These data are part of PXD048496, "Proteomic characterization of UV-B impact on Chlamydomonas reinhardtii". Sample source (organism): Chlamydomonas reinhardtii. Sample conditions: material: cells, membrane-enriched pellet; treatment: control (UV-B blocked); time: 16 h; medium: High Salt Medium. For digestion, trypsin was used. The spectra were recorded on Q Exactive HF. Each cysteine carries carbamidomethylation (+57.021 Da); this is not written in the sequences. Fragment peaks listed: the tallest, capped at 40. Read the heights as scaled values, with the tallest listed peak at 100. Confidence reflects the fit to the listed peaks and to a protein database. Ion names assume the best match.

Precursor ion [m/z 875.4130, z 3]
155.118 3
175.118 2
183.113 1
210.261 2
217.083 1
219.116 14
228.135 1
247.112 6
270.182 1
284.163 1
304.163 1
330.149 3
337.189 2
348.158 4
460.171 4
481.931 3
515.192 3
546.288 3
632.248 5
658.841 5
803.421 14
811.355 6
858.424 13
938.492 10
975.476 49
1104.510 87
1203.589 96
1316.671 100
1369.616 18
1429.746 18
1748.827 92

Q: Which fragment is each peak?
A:
* 1316.671 = y11
* 1203.589 = y10
* 1104.510 = y9
* 975.476 = y8
* 1429.746 = y12
* 803.421 = y6
* 219.116 = a2
* 247.112 = b2
* 658.841 = y11^2+
* 348.158 = b3
* 460.171 = internal-TDDQ
* 546.288 = y4
* 330.149 = b3-H2O
* 175.118 = y1
* 304.163 = y2
* 183.113 = b2-CH4SO
* 284.163 = b3-CH4SO
* 217.083 = internal-TD

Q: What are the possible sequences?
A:
  M[Oxidation]VTATDDQTTDIIVEGDKEEIER (firm, 99%)

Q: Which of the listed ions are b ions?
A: b2 and b3.

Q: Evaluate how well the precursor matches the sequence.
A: Error 0.0 ppm vs. calculated m/z 875.4130.